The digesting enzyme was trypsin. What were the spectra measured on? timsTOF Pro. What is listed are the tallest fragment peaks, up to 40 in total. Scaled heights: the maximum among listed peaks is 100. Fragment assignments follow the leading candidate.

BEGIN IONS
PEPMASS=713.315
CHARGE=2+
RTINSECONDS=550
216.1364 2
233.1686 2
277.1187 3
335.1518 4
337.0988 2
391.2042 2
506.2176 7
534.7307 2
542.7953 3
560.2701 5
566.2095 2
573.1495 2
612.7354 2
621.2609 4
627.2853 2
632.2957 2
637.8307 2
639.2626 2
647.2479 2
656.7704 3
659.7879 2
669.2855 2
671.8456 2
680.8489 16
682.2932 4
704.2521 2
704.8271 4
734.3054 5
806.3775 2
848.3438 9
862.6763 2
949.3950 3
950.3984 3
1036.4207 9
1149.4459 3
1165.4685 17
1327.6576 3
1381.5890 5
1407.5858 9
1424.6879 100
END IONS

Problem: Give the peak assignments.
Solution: {"233.1686": "a2", "335.1518": "y2", "506.2176": "y4", "560.2701": "b5-H2O", "656.7704": "y11++", "734.3054": "y6", "806.3775": "b7", "848.3438": "y7", "949.3950": "y8", "1036.4207": "y9", "1165.4685": "y10"}

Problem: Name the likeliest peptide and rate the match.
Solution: LFESTNNNGNC[Carbamidomethyl]R (prob. 99%)

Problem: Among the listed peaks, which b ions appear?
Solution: b7.